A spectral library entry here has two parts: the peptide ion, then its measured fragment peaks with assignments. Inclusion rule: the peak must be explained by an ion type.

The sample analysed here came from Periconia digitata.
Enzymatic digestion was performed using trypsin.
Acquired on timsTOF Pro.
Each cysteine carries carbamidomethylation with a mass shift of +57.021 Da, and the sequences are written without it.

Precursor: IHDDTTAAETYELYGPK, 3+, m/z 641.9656
301.18;4 y3
413.18;11 b8++
435.22;3 y7++
464.25;18 y4
481.20;5 b4
528.23;16 b10++
576.78;8 y10-H2O++
582.25;7 b5
585.77;3 y10++
635.96;58 precursor-H2O+++
665.28;13 b6-H2O
683.29;19 b6
706.37;70 y6
721.82;4 b13-H2O++
730.83;8 b13++
736.32;24 b7-H2O
754.33;91 b7
807.35;4 b8-H2O
825.36;54 b8
869.43;91 y7
954.41;48 b9
970.48;100 y8
1037.44;4 b10-H2O
1055.47;20 b10
1081.52;7 y9-H2O
1099.53;29 y9
1170.56;7 y10
1241.60;3 y11
1347.55;11 b12
1460.64;3 b13
Posterior probability: 99%

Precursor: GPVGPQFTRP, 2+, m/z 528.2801
236.14;2 b3-H2O
631.32;3 y5-NH3
648.34;8 y5
683.34;3 b7
745.39;50 y6
802.41;100 y7
901.48;32 y8
980.52;1 y9-H2O
998.53;11 y9
1055.55;64 precursor
Posterior probability: 99%